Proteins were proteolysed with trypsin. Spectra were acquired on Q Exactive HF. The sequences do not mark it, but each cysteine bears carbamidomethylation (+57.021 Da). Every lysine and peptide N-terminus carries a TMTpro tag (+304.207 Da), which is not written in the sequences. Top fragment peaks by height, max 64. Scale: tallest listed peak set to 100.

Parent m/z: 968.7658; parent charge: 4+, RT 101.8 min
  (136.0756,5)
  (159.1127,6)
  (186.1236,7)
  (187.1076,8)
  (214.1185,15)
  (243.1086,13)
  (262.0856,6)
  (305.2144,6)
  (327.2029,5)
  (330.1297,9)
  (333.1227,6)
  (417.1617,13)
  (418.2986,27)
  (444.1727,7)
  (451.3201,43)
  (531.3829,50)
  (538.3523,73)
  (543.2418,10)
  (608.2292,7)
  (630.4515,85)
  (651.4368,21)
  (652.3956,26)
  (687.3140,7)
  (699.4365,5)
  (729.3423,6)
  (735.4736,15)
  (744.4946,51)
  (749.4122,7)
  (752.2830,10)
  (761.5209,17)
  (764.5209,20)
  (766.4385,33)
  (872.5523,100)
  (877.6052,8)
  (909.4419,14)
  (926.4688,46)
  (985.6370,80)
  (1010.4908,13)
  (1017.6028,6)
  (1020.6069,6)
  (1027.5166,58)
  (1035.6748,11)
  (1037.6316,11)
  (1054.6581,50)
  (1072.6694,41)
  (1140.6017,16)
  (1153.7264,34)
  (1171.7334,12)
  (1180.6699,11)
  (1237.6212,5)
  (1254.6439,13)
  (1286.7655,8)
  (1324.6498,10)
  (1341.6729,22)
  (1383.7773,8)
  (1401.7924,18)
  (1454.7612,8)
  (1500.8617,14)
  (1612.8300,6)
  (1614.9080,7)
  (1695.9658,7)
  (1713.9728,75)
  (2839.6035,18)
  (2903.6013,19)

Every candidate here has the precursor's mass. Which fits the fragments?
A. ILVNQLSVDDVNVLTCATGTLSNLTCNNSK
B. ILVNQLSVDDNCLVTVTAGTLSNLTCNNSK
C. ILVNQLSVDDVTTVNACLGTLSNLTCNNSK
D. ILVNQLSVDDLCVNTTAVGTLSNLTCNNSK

ILVNQLSVDDVNVLTCATGTLSNLTCNNSK (A). Matched b and y ions stand at 24 for A, 21 for B, 22 for C and 21 for D.

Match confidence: 0.99
Ions assigned: [(872.55, "b5"), (630.45, "b3"), (985.64, "b6"), (1713.97, "b13"), (538.35, "y2"), (1027.52, "y6"), (744.49, "b4"), (531.38, "b2"), (1054.66, "b7-18"), (926.47, "y5"), (451.32, "y1"), (1072.67, "b7"), (1153.73, "b8-18"), (766.44, "y4"), (418.30, "b1"), (652.40, "y3"), (1341.67, "y9"), (1401.79, "b10"), (1140.60, "y7"), (214.12, "int. VN"), (909.44, "y5-17"), (1500.86, "b11"), (1254.64, "y8"), (1010.49, "y6-17"), (243.11, "int. NQ"), (417.16, "int. SVDD"), (1171.73, "b8"), (1324.65, "y9-17"), (330.13, "int. VDD"), (1286.77, "b9"), (1383.78, "b10-18"), (1454.76, "y10"), (187.11, "int. SV"), (1614.91, "b12"), (1695.97, "b13-18"), (749.41, "y4-17"), (186.12, "int. VN-28"), (444.17, "int. DDVN"), (1612.83, "y12"), (305.21, "cleaved tag"), (262.09, "int. TC"), (159.11, "int. SV-28"), (333.12, "int. TCA"), (327.20, "int. LVN"), (1237.62, "y8-17")]